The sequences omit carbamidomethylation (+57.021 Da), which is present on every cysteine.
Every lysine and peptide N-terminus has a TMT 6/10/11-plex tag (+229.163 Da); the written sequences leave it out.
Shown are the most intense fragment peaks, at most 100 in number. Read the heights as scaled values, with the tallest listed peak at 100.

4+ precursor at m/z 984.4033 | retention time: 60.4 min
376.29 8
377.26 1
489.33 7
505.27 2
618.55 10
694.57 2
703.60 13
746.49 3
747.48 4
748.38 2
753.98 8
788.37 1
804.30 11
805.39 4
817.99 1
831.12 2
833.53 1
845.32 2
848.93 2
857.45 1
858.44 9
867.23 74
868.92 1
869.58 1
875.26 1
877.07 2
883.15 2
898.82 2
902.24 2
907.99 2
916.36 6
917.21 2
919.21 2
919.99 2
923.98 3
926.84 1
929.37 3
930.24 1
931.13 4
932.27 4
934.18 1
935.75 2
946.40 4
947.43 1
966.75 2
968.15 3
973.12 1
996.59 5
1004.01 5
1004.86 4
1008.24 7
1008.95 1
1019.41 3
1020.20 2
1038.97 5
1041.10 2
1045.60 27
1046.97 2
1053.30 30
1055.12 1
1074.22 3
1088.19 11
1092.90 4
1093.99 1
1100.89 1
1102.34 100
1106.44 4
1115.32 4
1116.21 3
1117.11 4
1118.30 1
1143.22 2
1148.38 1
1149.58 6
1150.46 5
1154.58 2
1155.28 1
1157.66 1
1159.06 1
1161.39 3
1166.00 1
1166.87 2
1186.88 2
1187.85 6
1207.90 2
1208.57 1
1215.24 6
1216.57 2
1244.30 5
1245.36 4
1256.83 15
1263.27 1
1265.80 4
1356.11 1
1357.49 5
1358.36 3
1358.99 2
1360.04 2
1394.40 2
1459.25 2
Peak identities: 376.29 -> y1 +K; 489.33 -> y2 +L; 618.55 -> y3 +E; 747.48 -> y4 +E; 804.30 -> y5 +G; 703.60 -> y10^2; 916.36 -> b13^2; 1215.24 -> b18^2; 996.59 -> b15-H3PO4^2; 1216.57 -> b19-H3PO4^2; 1045.60 -> b7 or b15^2; 1102.34 -> y17^2 or b16^2; 377.26 -> y1 M+1; 748.38 -> y4 M+1; 805.39 -> y5 M+1
First choice: EHHPEEGS[+79.9663]S[+79.9663]GS[+79.9663]EVEEIPETPCESQGEELK
Estimated confidence: leaning
Neutral mass: 3933.584 Da

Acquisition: The sample derives from Homo sapiens. Conditions of this sample: strain: HEK293T; material: cells; extract: phosphopeptide enrichment (Fe-NTA); fraction: 2. Proteins were digested with trypsin. MS/MS on Orbitrap Fusion Lumos, fragmentation by CID. Low-resolution MS/MS; allow 0.5 m/z on fragment masses.